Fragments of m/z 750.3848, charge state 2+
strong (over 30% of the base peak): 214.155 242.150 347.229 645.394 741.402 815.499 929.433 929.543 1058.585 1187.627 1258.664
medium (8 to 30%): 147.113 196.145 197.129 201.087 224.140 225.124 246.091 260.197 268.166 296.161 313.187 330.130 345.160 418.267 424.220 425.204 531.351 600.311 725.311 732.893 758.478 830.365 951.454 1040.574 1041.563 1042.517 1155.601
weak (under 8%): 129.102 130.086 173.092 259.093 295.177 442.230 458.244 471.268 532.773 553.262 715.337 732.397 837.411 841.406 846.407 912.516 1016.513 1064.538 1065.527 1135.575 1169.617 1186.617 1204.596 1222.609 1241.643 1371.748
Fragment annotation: 246.091 [b2]; 345.160 [b3]; 458.244 [b4]; 471.268 [y4]; 600.311 [y5]; 715.337 [y6]; 830.365 [y7]; 929.433 [y8]; 1042.517 [y9]; 1155.601 [y10]
Putative peptide: MNVLIVDDEPQAR (90%)
Molecular formula: C63H106N18O22S; Calculated mass: 1498.7450 Da; Mass error: +6.7 ppm; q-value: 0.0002; Observed mass: 1498.755 Da; Residues the ladder does not order: M1-N2, P10-R13
Apparently also in the isolation window: QLAEENGINLASIK, charge 2, m/z 750.41; its peaks: 147.113 [y1]; 242.150 [b2]; 260.197 [y2]; 313.187 [b3]; 347.229 [y3]; 418.267 [y4]; 442.230 [b4]; 531.351 [y5]; 645.394 [y6]; 758.478 [y7]; 815.499 [y8]; 929.543 [y9]; 1058.585 [y10]; 1187.627 [y11]; 1258.664 [y12]; 1371.748 [y13]

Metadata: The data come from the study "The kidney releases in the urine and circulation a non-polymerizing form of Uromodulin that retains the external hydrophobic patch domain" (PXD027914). Recorded for this sample: organism: Homo sapiens; method: Orbitrap Fusion Lumos, trypsin digest, EThcD. Digestion protease: trypsin. Dissociation method: HCD.